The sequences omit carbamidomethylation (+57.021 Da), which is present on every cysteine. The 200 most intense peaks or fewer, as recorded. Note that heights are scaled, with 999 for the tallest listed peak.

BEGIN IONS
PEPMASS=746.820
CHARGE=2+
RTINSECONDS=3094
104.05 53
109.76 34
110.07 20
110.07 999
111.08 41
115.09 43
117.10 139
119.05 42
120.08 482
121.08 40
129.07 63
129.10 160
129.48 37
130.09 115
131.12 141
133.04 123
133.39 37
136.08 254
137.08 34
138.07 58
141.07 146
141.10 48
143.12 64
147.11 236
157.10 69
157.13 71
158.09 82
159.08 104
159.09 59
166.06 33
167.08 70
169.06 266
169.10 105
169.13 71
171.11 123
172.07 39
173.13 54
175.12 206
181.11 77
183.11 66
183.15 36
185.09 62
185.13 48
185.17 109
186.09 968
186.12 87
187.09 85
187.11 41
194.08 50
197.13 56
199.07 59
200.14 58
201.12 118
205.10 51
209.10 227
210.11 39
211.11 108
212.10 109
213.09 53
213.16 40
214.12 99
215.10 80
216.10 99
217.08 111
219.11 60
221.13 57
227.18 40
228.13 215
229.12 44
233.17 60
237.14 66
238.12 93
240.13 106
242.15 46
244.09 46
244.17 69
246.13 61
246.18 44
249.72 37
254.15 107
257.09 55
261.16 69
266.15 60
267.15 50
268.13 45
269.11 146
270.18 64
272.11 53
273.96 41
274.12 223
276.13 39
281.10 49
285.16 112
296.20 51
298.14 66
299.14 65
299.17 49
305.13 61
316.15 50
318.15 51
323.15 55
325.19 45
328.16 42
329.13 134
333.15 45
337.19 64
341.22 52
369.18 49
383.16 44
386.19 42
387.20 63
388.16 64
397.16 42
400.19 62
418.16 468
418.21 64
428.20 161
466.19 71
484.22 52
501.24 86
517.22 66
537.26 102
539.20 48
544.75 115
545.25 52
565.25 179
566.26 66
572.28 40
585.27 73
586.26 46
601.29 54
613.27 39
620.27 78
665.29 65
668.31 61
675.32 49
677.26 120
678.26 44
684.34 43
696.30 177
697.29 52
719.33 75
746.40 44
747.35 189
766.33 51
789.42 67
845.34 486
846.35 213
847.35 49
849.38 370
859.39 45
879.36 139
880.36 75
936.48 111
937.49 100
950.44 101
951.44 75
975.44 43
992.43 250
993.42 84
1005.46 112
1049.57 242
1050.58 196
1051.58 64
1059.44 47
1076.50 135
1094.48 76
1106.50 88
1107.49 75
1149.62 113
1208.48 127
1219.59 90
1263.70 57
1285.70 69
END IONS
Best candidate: ANVDTFPACVHMM
Conf.: 0.99
PTMs: only the fixed ones
Monoisotopic mass: 1491.6309 Da
Share of listed intensity explained: 35%
Cleavage: one end was not made by the enzyme
Residues whose order the peaks leave open: A1-N2, P7-A8
Explained peaks: 104.05 = imm M, 110.07 = imm H, 111.08 = imm H+i, 120.08 = imm F, 121.08 = imm F+i, 133.04 = imm C(cam), 158.09 = a2, 169.06 = b2-17, 186.09 = b2, 187.09 = b2+i, 267.15 = b3-18, 268.13 = b3-17, 281.10 = y2, 285.16 = b3, 298.14 = int. VDT-18, 316.15 = int. VDT, 329.13 = int. PAC, 383.16 = b4-17, 397.16 = int. CVH, 400.19 = b4, 418.16 = y3, 428.20 = int. PACV, 501.24 = b5, 517.22 = y4, 565.25 = int. PACVH, 677.26 = y5, 678.26 = y5+i, 696.30 = int. PACVHM, 845.34 = y7, 846.35 = y7+i, 847.35 = y7+2i, 992.43 = y8, 1208.48 = y10

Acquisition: The runs appear to be proteomic (1 µg total) injections of what may be sand samples, possibly extracted with acetic acid. They fall into two groups (e1 and e2) with three runs each. Enzymatic digestion was performed using trypsin. Fragmentation | HCD.